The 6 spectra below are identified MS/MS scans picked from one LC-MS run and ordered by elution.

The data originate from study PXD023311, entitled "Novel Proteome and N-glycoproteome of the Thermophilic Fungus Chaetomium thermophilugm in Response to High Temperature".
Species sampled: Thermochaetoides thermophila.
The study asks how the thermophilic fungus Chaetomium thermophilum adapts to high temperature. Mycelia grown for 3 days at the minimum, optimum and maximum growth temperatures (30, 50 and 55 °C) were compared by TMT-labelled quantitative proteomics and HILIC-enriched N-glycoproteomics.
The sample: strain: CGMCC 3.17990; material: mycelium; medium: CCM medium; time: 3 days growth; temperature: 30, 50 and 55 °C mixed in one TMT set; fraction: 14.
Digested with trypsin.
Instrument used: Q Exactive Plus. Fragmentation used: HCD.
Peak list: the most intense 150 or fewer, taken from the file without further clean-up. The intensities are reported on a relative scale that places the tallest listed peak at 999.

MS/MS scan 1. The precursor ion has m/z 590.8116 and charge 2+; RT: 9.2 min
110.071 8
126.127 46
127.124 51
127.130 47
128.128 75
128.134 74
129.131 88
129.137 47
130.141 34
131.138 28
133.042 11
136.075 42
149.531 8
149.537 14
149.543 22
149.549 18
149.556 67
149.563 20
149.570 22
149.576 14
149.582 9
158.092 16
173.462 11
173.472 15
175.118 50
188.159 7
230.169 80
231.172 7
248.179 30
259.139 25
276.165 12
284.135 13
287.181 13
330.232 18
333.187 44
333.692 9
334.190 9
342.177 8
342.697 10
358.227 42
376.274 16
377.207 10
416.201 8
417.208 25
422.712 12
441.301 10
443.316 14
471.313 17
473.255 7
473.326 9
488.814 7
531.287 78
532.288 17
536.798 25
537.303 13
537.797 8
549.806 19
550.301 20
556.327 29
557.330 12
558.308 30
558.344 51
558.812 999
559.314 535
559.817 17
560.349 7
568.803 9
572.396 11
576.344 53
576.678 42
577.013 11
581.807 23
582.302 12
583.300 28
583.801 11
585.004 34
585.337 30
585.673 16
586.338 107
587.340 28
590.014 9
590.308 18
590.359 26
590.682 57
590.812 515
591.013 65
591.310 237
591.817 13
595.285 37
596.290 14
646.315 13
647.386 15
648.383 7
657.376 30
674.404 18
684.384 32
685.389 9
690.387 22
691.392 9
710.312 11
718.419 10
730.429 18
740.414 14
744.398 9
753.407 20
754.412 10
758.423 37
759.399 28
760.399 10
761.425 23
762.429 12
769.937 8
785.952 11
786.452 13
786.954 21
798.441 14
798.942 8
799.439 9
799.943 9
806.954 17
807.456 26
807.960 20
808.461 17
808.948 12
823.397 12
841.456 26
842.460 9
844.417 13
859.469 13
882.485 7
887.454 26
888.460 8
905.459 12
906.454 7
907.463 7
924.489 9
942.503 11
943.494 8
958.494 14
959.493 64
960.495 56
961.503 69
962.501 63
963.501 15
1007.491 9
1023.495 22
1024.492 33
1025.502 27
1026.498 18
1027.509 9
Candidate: [+229.1629]-QIDATM[+15.9949]TR (0.99)
Peak identities:
126.127	tag reporter
127.124	tag reporter
127.130	tag reporter
128.128	tag reporter
128.134	tag reporter
129.131	tag reporter
129.137	tag reporter
130.141	tag reporter
131.138	tag reporter
158.092	y(1)-17
175.118	y(1)
230.169	tag ion
231.172	tag ion isotope
259.139	y(2)-17
276.165	y(2)
330.232	a(1)
358.227	b(1)
443.316	a(2)
471.313	b(2)
531.287	y(5)-64
532.288	y(5)-64 isotope
558.344	a(3)
558.812	prec-64(2+)
559.314	prec-64(2+) isotope
559.817	prec-64(2+) 2nd isotope
581.807	prec-18(2+)
586.338	b(3)
587.340	b(3) isotope
590.812	prec(2+)
591.310	prec(2+) isotope
591.817	prec(2+) 2nd isotope
595.285	y(5)
596.290	y(5) isotope
646.315	y(6)-64
657.376	b(4)
710.312	y(6)
730.429	a(5)
740.414	b(5)-18
758.423	b(5)
759.399	y(7)-64
760.399	y(7)-64 isotope
823.397	y(7)
841.456	b(6)-64
842.460	b(6)-64 isotope
887.454	b(6)-18
888.460	b(6)-18 isotope
905.459	b(6)
906.454	b(6) isotope
907.463	b(6) 2nd isotope
942.503	b(7)-64

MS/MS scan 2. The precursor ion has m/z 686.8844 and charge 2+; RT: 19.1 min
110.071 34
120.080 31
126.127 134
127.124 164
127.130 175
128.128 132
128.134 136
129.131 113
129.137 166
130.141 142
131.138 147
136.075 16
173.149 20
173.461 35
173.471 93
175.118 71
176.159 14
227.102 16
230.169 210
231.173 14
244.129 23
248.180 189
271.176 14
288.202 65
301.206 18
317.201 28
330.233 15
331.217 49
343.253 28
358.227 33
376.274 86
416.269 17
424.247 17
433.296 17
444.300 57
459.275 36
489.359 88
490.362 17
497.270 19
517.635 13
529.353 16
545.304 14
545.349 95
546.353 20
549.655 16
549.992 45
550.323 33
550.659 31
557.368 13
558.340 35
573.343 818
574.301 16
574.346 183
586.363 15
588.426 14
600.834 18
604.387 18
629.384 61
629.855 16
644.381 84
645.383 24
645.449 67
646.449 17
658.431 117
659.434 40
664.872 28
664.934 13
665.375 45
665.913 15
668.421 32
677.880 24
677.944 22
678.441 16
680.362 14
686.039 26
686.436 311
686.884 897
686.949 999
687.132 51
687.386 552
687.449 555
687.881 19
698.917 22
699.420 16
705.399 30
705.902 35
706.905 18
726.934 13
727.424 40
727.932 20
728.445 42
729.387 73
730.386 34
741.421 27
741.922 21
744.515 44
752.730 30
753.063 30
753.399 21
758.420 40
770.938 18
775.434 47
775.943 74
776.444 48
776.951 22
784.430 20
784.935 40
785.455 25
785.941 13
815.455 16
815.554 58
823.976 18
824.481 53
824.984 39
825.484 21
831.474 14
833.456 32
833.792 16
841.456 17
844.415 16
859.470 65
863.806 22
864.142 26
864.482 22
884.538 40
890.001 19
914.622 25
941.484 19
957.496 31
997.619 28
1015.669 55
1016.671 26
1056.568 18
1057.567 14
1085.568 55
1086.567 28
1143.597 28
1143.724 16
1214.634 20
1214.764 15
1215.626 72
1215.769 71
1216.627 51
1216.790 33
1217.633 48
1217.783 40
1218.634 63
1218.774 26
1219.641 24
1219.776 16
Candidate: [+229.1629]-SVLDNTPELR (0.90)
Peak identities:
126.127	tag reporter
127.124	tag reporter
127.130	tag reporter
128.128	tag reporter
128.134	tag reporter
129.131	tag reporter
129.137	tag reporter
130.141	tag reporter
131.138	tag reporter
175.118	y(1)
230.169	tag ion
231.173	tag ion isotope
271.176	y(2)-17
288.202	y(2)
317.201	b(1)
416.269	b(2)
497.270	y(4)-17
529.353	b(3)
644.381	b(4)
645.383	b(4) isotope
677.880	prec-18(2+)
686.884	prec(2+)
687.386	prec(2+) isotope
729.387	y(6)
730.386	y(6) isotope
758.420	b(5)
831.474	a(6)
841.456	b(6)-18
844.415	y(7)
859.470	b(6)
957.496	y(8)
1056.568	y(9)
1057.567	a(8)
1085.568	b(8)
1086.567	b(8) isotope

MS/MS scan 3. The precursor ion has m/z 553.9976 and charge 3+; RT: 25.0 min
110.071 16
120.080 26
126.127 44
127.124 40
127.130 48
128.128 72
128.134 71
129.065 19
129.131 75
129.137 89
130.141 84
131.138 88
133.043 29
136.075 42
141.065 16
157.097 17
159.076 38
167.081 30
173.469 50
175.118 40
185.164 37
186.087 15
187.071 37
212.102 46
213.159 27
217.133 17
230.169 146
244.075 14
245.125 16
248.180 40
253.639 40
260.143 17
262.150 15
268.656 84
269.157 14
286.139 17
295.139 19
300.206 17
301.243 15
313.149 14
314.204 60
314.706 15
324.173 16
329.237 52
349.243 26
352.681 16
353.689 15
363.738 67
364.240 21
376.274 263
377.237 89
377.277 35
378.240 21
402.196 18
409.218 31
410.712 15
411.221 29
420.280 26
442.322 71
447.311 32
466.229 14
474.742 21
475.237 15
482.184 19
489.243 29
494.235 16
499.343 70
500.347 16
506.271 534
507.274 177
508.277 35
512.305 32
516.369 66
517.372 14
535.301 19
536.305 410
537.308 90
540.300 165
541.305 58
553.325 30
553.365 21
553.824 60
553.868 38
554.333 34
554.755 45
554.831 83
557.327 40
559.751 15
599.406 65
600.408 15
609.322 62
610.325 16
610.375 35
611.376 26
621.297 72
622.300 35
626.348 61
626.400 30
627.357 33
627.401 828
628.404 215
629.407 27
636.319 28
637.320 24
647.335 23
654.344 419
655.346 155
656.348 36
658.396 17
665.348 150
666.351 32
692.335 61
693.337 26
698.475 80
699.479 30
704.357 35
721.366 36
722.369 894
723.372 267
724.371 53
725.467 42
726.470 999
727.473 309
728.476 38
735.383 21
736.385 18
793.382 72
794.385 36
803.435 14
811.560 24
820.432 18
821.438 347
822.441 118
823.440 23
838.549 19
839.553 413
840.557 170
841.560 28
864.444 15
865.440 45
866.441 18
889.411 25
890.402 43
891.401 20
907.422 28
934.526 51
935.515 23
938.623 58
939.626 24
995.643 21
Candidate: [+229.1629]-VIGQVLVGEC[+57.0215]K[+229.1629] (0.99)
Peak identities:
126.127	tag reporter
127.124	tag reporter
127.130	tag reporter
128.128	tag reporter
128.134	tag reporter
129.131	tag reporter
129.137	tag reporter
130.141	tag reporter
131.138	tag reporter
133.043	immonium C(cam)
157.097	int. VG
159.076	int. GE-28
185.164	int. VL-28
186.087	int. GQ
187.071	int. GE
213.159	int. VL
230.169	tag ion
260.143	y(2)-17(2+)
268.656	y(2)(2+)
269.157	y(2)(2+) isotope
286.139	int. VGE
301.243	a(1)
324.173	y(3)-18(2+)
329.237	b(1)
352.681	y(4)-18(2+)
376.274	y(1)
377.277	y(1) isotope
411.221	y(5)(2+)
442.322	b(2)
499.343	b(3)
500.347	b(3) isotope
536.305	y(2)
537.308	y(2) isotope
599.406	a(4)
600.408	a(4) isotope
610.375	b(4)-17
611.376	b(4)-17 isotope
627.401	b(4)
628.404	b(4) isotope
629.407	b(4) 2nd isotope
647.335	y(3)-18
665.348	y(3)
666.351	y(3) isotope
698.475	a(5)
699.479	a(5) isotope
704.357	y(4)-18
722.369	y(4)
723.372	y(4) isotope
724.371	y(4) 2nd isotope
726.470	b(5)
727.473	b(5) isotope
728.476	b(5) 2nd isotope
811.560	a(6)
821.438	y(5)
822.441	y(5) isotope
823.440	y(5) 2nd isotope
839.553	b(6)
840.557	b(6) isotope
841.560	b(6) 2nd isotope
934.526	y(6)
938.623	b(7)
939.626	b(7) isotope
995.643	b(8)
Likely interfering peptide: [+229.1629]-FYNPNTADPFSR (3+), giving y(1) 175.118, y(2) 262.150, y(3) 409.218, y(4) 506.271, b(2) 540.300, y(5) 621.297, b(3) 654.344, y(6) 692.335, y(7) 793.382, b(5) 865.440, y(8) 907.422

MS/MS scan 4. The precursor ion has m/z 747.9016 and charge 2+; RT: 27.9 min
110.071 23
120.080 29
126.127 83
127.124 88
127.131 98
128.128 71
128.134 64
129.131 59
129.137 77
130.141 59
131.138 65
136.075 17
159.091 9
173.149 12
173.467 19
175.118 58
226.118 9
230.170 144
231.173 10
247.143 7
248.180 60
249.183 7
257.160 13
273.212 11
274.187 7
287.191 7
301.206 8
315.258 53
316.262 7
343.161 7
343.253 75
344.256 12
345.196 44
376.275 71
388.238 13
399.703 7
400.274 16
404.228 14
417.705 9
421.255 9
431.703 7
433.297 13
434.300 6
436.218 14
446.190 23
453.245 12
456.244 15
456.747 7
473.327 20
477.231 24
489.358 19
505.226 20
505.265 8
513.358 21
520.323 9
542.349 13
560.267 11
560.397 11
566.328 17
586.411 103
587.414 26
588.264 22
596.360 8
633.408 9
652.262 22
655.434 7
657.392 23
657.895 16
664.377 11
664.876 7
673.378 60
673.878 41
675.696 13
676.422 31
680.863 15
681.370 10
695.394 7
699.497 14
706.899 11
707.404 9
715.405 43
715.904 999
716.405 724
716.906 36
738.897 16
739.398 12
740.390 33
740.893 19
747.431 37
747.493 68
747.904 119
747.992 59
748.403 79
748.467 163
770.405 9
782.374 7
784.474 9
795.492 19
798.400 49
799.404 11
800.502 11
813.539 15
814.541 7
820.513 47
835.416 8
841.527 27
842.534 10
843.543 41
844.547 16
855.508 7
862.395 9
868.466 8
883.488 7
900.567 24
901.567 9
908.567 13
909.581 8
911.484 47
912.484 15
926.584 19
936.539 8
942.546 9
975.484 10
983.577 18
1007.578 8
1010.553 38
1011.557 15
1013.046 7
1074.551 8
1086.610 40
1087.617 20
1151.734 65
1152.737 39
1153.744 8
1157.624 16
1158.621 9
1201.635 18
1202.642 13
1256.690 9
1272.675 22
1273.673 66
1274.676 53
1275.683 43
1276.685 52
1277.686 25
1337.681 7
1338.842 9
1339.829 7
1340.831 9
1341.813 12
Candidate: [+229.1629]-DC[+57.0215]M[+15.9949]PLIVFVR (0.90)
Peak identities:
120.080	immonium F
126.127	tag reporter
127.124	tag reporter
127.131	tag reporter
128.128	tag reporter
128.134	tag reporter
129.131	tag reporter
129.137	tag reporter
130.141	tag reporter
131.138	tag reporter
175.118	y(1)
230.170	tag ion
231.173	tag ion isotope
257.160	y(2)-17
274.187	y(2)
345.196	b(1)
404.228	y(3)-17
421.255	y(3)
477.231	a(2)
505.226	b(2)
520.323	y(4)
588.264	b(3)-64
633.408	y(5)
652.262	b(3)
715.904	prec-64(2+)
716.405	prec-64(2+) isotope
716.906	prec-64(2+) 2nd isotope
738.897	prec-18(2+)
739.398	prec-18(2+) isotope
747.904	prec(2+)
748.403	prec(2+) isotope
798.400	b(5)-64
799.404	b(5)-64 isotope
843.543	y(7)
844.547	y(7) isotope
862.395	b(5)
911.484	b(6)-64
912.484	b(6)-64 isotope
926.584	y(8)-64
975.484	b(6)
1010.553	b(7)-64
1011.557	b(7)-64 isotope
1074.551	b(7)
1086.610	y(9)-64
1087.617	y(9)-64 isotope
1157.624	b(8)-64
1158.621	b(8)-64 isotope
1256.690	b(9)-64
Likely interfering peptide: [+229.1629]-IPGAINIPIK[+229.1629] (2+), giving y(1) 376.275, y(2) 489.358, y(3) 586.411, y(4) 699.497, b(6) 795.492, y(5) 813.539, y(9) 1151.734

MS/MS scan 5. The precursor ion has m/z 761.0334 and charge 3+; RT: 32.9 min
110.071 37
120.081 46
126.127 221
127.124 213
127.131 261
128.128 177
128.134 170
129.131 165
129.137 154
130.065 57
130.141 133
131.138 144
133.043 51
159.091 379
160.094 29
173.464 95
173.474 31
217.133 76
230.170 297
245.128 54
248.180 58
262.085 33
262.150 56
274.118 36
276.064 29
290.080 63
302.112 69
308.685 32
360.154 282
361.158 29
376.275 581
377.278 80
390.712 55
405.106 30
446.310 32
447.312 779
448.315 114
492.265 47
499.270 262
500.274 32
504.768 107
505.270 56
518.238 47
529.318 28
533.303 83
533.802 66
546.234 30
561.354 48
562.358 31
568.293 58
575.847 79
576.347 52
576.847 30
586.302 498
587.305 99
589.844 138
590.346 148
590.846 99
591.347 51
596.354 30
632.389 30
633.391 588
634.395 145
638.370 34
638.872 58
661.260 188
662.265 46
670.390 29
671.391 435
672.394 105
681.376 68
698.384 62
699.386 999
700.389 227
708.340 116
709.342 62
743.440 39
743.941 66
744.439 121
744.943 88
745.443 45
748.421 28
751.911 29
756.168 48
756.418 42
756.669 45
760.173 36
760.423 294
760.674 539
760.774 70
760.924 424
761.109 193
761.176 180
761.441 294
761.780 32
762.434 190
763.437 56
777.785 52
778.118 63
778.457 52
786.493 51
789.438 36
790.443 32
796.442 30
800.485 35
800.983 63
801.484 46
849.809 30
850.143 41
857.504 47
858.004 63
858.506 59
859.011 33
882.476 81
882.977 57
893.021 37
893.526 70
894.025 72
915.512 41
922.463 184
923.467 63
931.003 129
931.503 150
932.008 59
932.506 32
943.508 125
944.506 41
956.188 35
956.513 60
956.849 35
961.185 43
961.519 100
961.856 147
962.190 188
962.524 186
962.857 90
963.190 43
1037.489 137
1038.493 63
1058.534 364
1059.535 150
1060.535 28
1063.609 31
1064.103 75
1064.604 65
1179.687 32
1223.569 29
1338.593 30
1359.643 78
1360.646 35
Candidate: [+229.1629]-GPDSIPFDWDC[+57.0215]EWAK[+229.1629] (0.99)
Peak identities:
120.081	immonium F
126.127	tag reporter
127.124	tag reporter
127.131	tag reporter
128.128	tag reporter
128.134	tag reporter
129.131	tag reporter
129.137	tag reporter
130.141	tag reporter
131.138	tag reporter
133.043	immonium C(cam)
159.091	immonium W
160.094	immonium W isotope
217.133	int. PF-28
230.170	tag ion
245.128	int. PF
262.085	int. C[+57.0215]E-28
274.118	int. DW-28
276.064	int. DC[+57.0215]
290.080	int. C[+57.0215]E
302.112	int. DW
308.685	y(3)-17(2+)
360.154	int. PFD
361.158	int. PFD isotope
376.275	y(1)
377.278	y(1) isotope
405.106	int. DC[+57.0215]E
447.312	y(2)
448.315	y(2) isotope
499.270	b(3)
500.274	b(3) isotope
546.234	int. PFDW
568.293	b(4)-18
586.302	b(4)
587.305	b(4) isotope
633.391	y(3)
634.395	y(3) isotope
661.260	int. PFDWD
662.265	int. PFDWD isotope
671.391	a(5)
672.394	a(5) isotope
681.376	b(5)-18
699.386	b(5)
700.389	b(5) isotope
796.442	b(6)
915.512	a(7)
922.463	y(5)
923.467	y(5) isotope
943.508	b(7)
944.506	b(7) isotope
1037.489	y(6)
1038.493	y(6) isotope
1058.534	b(8)
1059.535	b(8) isotope
1060.535	b(8) 2nd isotope
1223.569	y(7)
1338.593	y(8)
1359.643	b(10)
1360.646	b(10) isotope

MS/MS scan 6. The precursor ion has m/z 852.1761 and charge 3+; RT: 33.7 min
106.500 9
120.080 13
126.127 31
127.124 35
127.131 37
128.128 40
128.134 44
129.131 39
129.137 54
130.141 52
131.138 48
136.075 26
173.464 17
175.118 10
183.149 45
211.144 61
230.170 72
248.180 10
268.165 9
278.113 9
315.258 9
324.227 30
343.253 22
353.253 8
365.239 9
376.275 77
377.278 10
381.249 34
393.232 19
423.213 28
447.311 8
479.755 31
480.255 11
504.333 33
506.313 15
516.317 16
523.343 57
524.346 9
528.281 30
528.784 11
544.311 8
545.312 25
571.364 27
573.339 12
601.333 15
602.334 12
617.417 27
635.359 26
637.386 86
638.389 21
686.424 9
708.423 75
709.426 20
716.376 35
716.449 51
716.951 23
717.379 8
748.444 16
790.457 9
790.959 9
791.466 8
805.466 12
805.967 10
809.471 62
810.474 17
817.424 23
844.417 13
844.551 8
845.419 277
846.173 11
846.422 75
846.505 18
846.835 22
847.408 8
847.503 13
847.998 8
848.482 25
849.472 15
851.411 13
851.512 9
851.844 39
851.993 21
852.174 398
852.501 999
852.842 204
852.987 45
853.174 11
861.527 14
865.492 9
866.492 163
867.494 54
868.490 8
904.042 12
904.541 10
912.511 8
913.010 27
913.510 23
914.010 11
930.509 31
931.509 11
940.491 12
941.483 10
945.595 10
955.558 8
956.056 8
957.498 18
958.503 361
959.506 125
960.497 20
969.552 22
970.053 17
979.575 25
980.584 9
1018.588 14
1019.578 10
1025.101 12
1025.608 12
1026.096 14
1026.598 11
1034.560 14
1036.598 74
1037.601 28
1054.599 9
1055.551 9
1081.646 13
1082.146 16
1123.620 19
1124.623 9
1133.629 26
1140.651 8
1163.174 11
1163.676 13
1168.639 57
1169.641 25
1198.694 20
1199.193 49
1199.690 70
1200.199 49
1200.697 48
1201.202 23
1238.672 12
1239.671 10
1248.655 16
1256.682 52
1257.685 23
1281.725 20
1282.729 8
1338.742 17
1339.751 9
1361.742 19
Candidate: [+229.1629]-YIEILFDK[+229.1629]ETNIIGAK[+229.1629] (0.99)
Peak identities:
120.080	immonium F
126.127	tag reporter
127.124	tag reporter
127.131	tag reporter
128.128	tag reporter
128.134	tag reporter
129.131	tag reporter
129.137	tag reporter
130.141	tag reporter
131.138	tag reporter
136.075	immonium Y
230.170	tag ion
365.239	a(1)
376.275	y(1)
377.278	y(1) isotope
393.232	b(1)
447.311	y(2)
504.333	y(3)
506.313	b(2)
617.417	y(4)
635.359	b(3)
716.449	y(9)(2+)
716.951	y(9)(2+) isotope
748.444	b(4)
805.466	b(9)(2+)
805.967	b(9)(2+) isotope
844.551	y(6)
846.173	prec-18(3+)
846.505	prec-18(3+) isotope
846.835	prec-18(3+) 2nd isotope
852.174	prec(3+)
852.501	prec(3+) isotope
852.842	prec(3+) 2nd isotope
853.174	prec(3+) 3rd isotope
861.527	b(5)
904.042	y(12)(2+)
904.541	y(12)(2+) isotope
913.010	b(11)(2+)
913.510	b(11)(2+) isotope
914.010	b(11)(2+) 2nd isotope
945.595	y(7)
969.552	b(12)(2+)
970.053	b(12)(2+) isotope
1025.101	y(14)(2+)
1025.608	y(14)(2+) isotope
1026.096	b(13)(2+)
1026.598	b(13)(2+) isotope
1054.599	b(14)(2+)
1081.646	y(15)(2+)
1082.146	y(15)(2+) isotope
1123.620	b(7)
1124.623	b(7) isotope
Likely interfering peptide: [+229.1629]-LIDVSLAQEAIFR (2+), giving y(1) 175.118, b(3) 571.364, y(9) 1034.560, y(10) 1133.629, y(11) 1248.655, y(12) 1361.742